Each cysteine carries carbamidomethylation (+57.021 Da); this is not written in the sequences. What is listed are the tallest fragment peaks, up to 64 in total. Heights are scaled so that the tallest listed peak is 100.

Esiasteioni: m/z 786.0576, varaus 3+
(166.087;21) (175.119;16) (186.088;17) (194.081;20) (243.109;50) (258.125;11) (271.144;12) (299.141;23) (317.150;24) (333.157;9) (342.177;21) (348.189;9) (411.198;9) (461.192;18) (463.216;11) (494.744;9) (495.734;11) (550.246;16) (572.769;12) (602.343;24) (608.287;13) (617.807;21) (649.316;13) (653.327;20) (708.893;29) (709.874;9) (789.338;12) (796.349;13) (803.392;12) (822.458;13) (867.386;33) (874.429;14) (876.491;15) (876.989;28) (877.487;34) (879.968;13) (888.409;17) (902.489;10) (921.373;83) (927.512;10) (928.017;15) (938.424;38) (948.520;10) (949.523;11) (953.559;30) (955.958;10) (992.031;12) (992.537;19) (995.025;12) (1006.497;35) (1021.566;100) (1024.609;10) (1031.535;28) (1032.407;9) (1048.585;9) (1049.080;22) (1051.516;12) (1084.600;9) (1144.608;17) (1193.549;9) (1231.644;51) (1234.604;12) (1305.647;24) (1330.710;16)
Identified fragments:
y3	348.189
y4	463.216
y5	550.246
y6	649.316
y7	796.349
y8	867.386
y9	938.424
y10	1051.516
b5	602.343
b9	1006.497
b11	1234.604
b11 2+	617.807
b12	1305.647
b12 2+	653.327
b13 2+	709.874
y3-NH3 2+	166.087
y8-CH4SO	803.392
y9-CH4SO	874.429
b9-H2O 2+	494.744
internal GQF	333.157
Top candidate: RGQFISTSEIDALAAM(ox)VSDSNK (firm, 99%)
Formula: C98H162N28O37S
Calculated mass: 2355.1376 Da
Error: +5.7 ppm
Intensity explained: 28%
Backbone bonds with an ion: 11 of 21
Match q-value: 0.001
Termini: one end was not made by the enzyme
Order not shown by the fragments: R1-I5, S6-E9, I10-D11, S20-K22

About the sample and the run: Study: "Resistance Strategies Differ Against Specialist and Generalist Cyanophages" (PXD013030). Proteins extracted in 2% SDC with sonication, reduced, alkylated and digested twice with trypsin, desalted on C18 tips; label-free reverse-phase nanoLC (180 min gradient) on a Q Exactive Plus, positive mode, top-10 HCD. The sample: organism: Synechococcus; treatment: cyanophage infection. enzyme=trypsin. Method used for fragmentation: HCD.